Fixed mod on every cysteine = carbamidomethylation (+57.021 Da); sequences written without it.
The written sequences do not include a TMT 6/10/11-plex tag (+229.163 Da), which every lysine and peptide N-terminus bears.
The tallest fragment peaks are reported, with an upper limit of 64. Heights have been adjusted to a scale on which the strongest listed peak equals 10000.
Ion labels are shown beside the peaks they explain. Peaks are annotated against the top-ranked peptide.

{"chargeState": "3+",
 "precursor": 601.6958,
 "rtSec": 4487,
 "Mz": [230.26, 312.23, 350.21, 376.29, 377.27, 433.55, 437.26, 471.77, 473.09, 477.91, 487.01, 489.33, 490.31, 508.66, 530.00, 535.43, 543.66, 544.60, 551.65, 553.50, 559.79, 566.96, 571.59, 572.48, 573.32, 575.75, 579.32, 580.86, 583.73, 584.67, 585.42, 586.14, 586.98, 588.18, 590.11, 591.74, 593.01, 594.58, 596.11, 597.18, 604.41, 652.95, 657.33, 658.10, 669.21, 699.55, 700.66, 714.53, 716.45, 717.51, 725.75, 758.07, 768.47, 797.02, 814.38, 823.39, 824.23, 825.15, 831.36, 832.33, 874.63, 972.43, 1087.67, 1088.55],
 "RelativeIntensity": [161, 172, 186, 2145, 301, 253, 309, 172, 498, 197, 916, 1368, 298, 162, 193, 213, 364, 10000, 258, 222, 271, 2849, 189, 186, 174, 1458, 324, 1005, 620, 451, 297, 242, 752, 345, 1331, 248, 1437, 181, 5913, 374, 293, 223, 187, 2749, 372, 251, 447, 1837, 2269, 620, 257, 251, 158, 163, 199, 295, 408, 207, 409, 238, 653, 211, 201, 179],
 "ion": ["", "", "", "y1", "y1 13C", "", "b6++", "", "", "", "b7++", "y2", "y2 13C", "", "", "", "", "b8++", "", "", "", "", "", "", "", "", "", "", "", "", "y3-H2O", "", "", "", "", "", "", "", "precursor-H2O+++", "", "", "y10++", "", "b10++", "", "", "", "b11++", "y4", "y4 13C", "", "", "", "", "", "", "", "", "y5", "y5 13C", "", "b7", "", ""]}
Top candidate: RLAESSVDLNLK (confidence 0.99)
Formula: C73[13C]8H141N19[15N]2O24 | Calculated monoisotopic mass: 1802.0667 Da | Precursor mass error: -0.6 ppm | Bonds covered: 6 of 11 | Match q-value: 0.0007 | Protein match: Ubiquitin-like modifier-activating enzyme ATG7 (Atg7, Q9D906) | Position in protein: 323-334 | Taxon: Mus musculus | Observed mass: 1802.066 Da

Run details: Sample from Mus musculus. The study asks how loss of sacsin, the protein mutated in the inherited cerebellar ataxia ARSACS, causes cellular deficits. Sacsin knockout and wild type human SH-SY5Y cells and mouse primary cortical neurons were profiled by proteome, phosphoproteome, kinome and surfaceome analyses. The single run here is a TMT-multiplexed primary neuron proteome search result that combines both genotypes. Digestion protease: trypsin. Fragmented using CID. Expect fragment mass errors of up to 0.5 m/z.